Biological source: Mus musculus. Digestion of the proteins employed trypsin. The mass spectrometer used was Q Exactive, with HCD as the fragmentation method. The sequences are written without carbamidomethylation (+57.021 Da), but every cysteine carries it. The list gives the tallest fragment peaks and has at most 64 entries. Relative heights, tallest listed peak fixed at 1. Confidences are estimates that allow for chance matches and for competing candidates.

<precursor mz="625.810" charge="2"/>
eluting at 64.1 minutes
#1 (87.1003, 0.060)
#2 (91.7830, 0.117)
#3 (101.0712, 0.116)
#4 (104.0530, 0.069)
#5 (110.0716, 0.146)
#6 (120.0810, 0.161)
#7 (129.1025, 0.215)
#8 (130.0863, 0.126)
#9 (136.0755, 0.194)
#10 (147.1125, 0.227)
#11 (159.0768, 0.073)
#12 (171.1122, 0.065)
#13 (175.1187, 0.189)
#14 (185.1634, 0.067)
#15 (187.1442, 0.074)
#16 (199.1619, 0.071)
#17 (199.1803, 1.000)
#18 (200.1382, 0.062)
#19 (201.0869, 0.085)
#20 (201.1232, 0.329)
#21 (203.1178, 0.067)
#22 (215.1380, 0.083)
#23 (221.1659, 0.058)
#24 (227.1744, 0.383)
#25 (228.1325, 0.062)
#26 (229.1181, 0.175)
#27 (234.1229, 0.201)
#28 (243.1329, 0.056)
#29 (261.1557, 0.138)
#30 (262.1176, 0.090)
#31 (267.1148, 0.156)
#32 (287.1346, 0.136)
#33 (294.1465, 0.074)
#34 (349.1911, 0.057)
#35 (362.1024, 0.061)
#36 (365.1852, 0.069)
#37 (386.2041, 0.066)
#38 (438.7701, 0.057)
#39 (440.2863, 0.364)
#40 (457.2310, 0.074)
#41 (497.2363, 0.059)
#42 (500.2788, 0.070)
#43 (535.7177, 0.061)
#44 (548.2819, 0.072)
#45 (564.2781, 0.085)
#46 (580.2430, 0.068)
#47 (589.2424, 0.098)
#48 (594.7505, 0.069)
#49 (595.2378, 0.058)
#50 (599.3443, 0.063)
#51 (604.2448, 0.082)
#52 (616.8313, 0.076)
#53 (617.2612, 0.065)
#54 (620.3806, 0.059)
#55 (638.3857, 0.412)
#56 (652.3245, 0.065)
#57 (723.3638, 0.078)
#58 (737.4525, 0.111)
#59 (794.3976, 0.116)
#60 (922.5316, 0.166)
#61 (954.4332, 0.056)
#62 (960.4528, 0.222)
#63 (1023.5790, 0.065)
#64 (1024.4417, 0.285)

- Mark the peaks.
  101.0712 Q immonium, 104.0530 M immonium, 129.1025 y(1)-H2O, 130.0863 y(1)-NH3, 147.1125 y(1), 199.1803 a(2), 227.1744 b(2), 294.1465 y(2), 362.1024 DDM internal, 365.1852 y(3), 457.2310 b(4), 500.2788 y(5)-CH4SO, 564.2781 y(5), 794.3976 y(7), 1024.4417 y(9)

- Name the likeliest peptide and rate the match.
  LIDDMVAQAM(ox)K
Assignment confidence: 0.90
Other possibilities: LIDDM(ox)VAQAMK (prob. 0.05)
The peaks do not settle the modification site.
Probably mixed in: DLTGQVPTPPVK/2 at m/z 626.35, with 229.1181 b(2), 440.2863 y(4), 638.3857 y(6), 737.4525 y(7), 922.5316 y(9), 1023.5790 y(10)